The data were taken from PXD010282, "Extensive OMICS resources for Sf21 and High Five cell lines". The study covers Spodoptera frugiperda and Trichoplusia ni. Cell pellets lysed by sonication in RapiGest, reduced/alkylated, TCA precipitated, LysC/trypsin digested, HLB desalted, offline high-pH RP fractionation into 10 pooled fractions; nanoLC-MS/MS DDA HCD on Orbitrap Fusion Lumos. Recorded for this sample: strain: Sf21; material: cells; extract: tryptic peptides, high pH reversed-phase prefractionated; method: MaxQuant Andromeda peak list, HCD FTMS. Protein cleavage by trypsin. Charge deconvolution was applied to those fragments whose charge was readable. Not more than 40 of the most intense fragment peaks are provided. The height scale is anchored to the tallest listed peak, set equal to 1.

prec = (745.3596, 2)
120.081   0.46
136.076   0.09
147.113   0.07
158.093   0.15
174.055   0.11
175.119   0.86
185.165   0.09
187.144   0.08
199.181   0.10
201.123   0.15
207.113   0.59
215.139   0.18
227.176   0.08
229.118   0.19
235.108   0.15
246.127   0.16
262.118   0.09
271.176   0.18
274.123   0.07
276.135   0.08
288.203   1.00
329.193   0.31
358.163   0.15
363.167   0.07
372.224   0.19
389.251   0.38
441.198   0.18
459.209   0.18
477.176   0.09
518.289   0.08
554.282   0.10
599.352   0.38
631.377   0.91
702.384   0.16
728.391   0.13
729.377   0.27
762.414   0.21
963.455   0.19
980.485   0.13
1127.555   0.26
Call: SFQFW[Dioxidation]YPVDLR
Confidence: 90%
Elemental formula: C72H96N16O19; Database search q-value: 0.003; Measured neutral mass: 1488.705 Da; Order not fixed by the main ion series: S1-F2, P7-D9
Ions assigned:
- 120.081: imm(F)
- 136.076: imm(Y)
- 158.093: y1-NH3
- 175.119: y1
- 201.123: int. DL-CO
- 207.113: a2
- 229.118: int. DL
- 235.108: b2
- 271.176: y2-NH3
- 276.135: int. FQ
- 288.203: y2
- 363.167: b3
- 599.352: y5
- 762.414: y6
- 963.455: y7-NH3
- 980.485: y7
- 1127.555: y8